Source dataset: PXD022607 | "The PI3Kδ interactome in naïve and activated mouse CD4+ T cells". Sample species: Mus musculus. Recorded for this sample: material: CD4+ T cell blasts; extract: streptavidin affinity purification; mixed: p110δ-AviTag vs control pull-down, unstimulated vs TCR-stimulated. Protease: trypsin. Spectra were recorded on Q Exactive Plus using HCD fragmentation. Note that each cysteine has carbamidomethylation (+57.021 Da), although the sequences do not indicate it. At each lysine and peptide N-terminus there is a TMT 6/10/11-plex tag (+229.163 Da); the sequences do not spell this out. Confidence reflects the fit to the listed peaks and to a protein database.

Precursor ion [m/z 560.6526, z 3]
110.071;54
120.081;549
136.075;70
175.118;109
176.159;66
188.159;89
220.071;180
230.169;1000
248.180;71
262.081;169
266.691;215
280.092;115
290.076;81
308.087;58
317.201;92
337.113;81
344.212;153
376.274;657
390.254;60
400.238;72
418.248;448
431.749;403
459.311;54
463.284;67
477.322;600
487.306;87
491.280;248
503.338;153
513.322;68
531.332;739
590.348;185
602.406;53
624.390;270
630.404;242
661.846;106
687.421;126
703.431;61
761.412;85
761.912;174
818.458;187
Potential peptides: {"NFVLDNTDRK": "99%"}
Chemical formula: C68[13C]8H124N18[15N]2O22
Share of listed intensity explained: 45%
Backbone bonds with an ion: 7 of 9
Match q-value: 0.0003
From protein: Cap-specific mRNA (nucleoside-2'-O-)-methyltransferase 1 (Cmtr1, Q9DBC3)
Protein positions: 346-355
Species: Mus musculus
What each peak is: 120.081 imm(F), 230.169 whole tag, 266.691 y2^2+, 344.212 b1, 376.274 y1, 431.749 y5^2+, 463.284 a2, 491.280 b2, 590.348 b3, 703.431 b4, 818.458 b5